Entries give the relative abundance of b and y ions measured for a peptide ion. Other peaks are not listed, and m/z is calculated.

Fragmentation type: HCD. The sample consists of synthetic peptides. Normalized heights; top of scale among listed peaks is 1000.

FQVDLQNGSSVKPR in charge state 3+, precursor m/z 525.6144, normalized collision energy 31
175.119	506 [y1];
272.172	417 [y2];
276.134	630 [b2];
365.714	36 [y7^2];
400.267	209 [y3];
422.735	80 [y8^2];
486.765	216 [y9^2];
490.230	52 [b4];
499.335	73 [y4];
543.307	367 [y10^2];
586.367	137 [y5];
600.820	573 [y11^2];
650.354	1000 [y12^2];
673.399	102 [y6];
714.384	35 [y13^2];
730.421	272 [y7];
844.464	405 [y8];
972.522	154 [y9]

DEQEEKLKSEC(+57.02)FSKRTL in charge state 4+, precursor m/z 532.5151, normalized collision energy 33
132.102	1000 [y1];
233.150	52 [y2];
245.077	469 [b2];
251.154	48 [y6^3];
259.176	12 [y4^2];
302.692	56 [y5^2];
373.135	59 [b3];
376.227	42 [y6^2];
376.522	12 [y9^3];
389.251	70 [y3];
419.220	51 [y10^3];
456.242	172 [y7^2];
456.915	69 [y11^3];
499.613	175 [y12^3];
502.178	25 [b4];
517.346	113 [y4];
520.763	49 [y8^2];
542.628	145 [y13^3];
564.279	437 [y9^2];
585.642	291 [y14^3];
604.378	211 [y5];
628.327	691 [y10^2];
628.328	691 [y15^3];
632.304	76 [b15^3];
671.342	47 [y16^3];
684.869	168 [y11^2];
748.916	70 [y12^2];
751.446	78 [y6];
813.438	88 [y13^2];
877.959	19 [y14^2];
911.477	34 [y7];
1127.551	29 [y9]

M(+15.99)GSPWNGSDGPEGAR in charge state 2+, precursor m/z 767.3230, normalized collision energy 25
175.119	106 [y1];
205.064	557 [b2];
292.096	322 [b3];
303.178	118 [y3];
575.228	86 [b5];
586.294	239 [y6];
621.779	1000 [y12^2];
665.295	215 [y13^2];
701.321	130 [y7];
845.375	451 [y9];
959.418	406 [y10];
1231.468	81 [b12];
1242.550	739 [y12]

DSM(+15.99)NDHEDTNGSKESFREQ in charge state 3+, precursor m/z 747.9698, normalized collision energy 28
147.076	184 [y1];
203.066	76 [b2];
350.102	116 [b3];
432.220	71 [y3];
462.233	243 [y7^2];
464.145	40 [b4];
505.749	163 [y8^2];
534.259	222 [y9^2];
579.172	125 [b5];
579.289	166 [y4];
591.281	156 [y10^2];
616.710	68 [b11^2];
641.805	674 [y11^2];
666.321	574 [y5];
699.318	249 [y12^2];
716.230	72 [b6];
763.840	332 [y13^2];
788.794	137 [b14^2];
795.363	1000 [y6];
832.369	580 [y14^2];
845.273	77 [b7];
889.882	248 [y15^2];
923.458	238 [y7];
946.904	499 [y16^2];
960.300	191 [b8];
1010.490	68 [y8];
1061.348	41 [b9];
1067.512	102 [y9];
1175.391	57 [b10];
1232.412	56 [b11];
1319.444	51 [b12]

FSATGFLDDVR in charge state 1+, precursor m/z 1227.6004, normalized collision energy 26
175.119	96 [y1];
274.187	1000 [y2];
389.214	266 [y3];
504.241	19 [y4];
611.282	14 [b6];
617.325	11 [y5];
724.366	8 [b7];
821.415	24 [y7];
839.393	9 [b8];
922.463	11 [y8];
954.420	28 [b9];
993.500	20 [y9];
1053.489	15 [b10]

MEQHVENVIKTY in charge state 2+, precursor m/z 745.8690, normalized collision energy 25
182.081	37 [y1];
261.090	48 [b2];
283.129	291 [y2];
389.149	70 [b3];
411.224	494 [y3];
434.685	26 [b7^2];
484.219	91 [b8^2];
524.308	126 [y4];
526.208	121 [b4];
540.761	30 [b9^2];
551.798	46 [y9^2];
604.808	96 [b10^2];
615.828	123 [y10^2];
623.376	16 [y5];
625.276	237 [b5];
655.332	886 [b11^2];
680.349	38 [y11^2];
754.319	132 [b6];
866.462	140 [y7];
868.362	142 [b7];
965.530	95 [y8];
967.430	688 [b8];
1080.514	1000 [b9];
1102.589	147 [y9];
1208.609	167 [b10];
1230.648	28 [y10]

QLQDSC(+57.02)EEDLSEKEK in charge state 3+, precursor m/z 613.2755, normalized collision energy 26
147.113	65 [y1];
242.150	105 [b2];
276.155	40 [y2];
310.666	44 [y5^2];
367.208	46 [y6^2];
404.250	49 [y3];
424.722	74 [y7^2];
489.243	113 [y8^2];
553.764	72 [y9^2];
620.325	166 [y5];
633.780	258 [y10^2];
677.296	333 [y11^2];
734.809	1000 [y12^2];
798.838	439 [y13^2];
848.436	117 [y7];
855.380	126 [y14^2];
977.479	96 [y8]

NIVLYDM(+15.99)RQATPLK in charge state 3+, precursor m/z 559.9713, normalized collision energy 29
147.113	130 [y1];
228.134	323 [b2];
260.197	14 [y2];
327.203	134 [b3];
357.250	246 [y3];
458.297	37 [y4];
480.768	177 [y8^2];
538.282	64 [y9^2];
610.808	10 [b10^2];
619.814	244 [y10^2];
676.356	483 [y11^2];
718.377	14 [b6];
725.890	1000 [y12^2];
782.432	10 [y13^2]

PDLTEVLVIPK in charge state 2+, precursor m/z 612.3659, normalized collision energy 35
147.113	274 [y1];
213.087	686 [b2];
244.166	1000 [y2];
326.171	249 [b3];
357.250	168 [y3];
427.219	76 [b4];
456.318	39 [y4];
569.402	42 [y5];
668.471	56 [y6];
768.414	156 [b7];
797.513	47 [y7];
867.482	73 [b8];
898.561	91 [y8];
1011.645	43 [y9];
1126.672	51 [y10]

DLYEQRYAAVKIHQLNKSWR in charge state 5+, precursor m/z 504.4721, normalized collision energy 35
175.119	347 [y1];
224.619	47 [y3^2];
229.118	598 [b2];
288.666	70 [y4^2];
345.688	119 [y5^2];
356.861	48 [y8^3];
361.198	255 [y2];
394.556	54 [y9^3];
402.230	114 [y6^2];
437.254	159 [y10^3];
448.230	796 [y3];
466.259	170 [y7^2];
470.277	109 [y11^3];
493.956	128 [y12^3];
517.635	36 [y13^3];
534.789	1000 [y8^2];
571.990	26 [y14^3];
572.634	85 [b14^3];
576.325	365 [y4];
591.331	612 [y9^2];
624.023	78 [y15^3];
655.378	746 [y10^2];
666.710	753 [y16^3];
690.368	609 [y5];
704.912	264 [y11^2];
709.724	679 [y17^3];
740.431	216 [y12^2];
764.078	32 [y18^3];
775.949	63 [y13^2];
803.452	281 [y6];
931.511	222 [y7];
1068.570	105 [y8]

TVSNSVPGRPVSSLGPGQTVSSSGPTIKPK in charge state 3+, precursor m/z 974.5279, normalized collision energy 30
147.113	43 [y1];
201.123	300 [b2];
244.166	294 [y2];
288.155	91 [b3];
372.261	257 [y3];
402.198	44 [b4];
485.345	38 [y4];
489.230	147 [b5];
550.819	46 [y11^2];
588.299	78 [b6];
601.343	35 [y12^2];
683.445	50 [y6];
719.886	23 [b15^2];
740.466	108 [y7];
742.409	239 [y15^2];
770.920	184 [y16^2];
827.499	112 [y8];
860.952	23 [b18^2];
898.474	79 [b9];
911.476	46 [b19^2];
914.531	173 [y9];
1001.563	507 [y10];
1094.595	71 [b11];
1100.631	208 [y11];
1119.116	36 [y23^2];
1167.642	1000 [y24^2];
1181.627	76 [b12];
1201.679	253 [y12];
1217.177	99 [y25^2];
1260.693	79 [y26^2];
1268.659	65 [b13];
1317.714	76 [y27^2];
1329.737	34 [y13];
1361.230	259 [y28^2];
1381.743	182 [b14];
1386.759	46 [y14];
1438.765	247 [b15];
1483.812	63 [y15];
1540.833	71 [y16]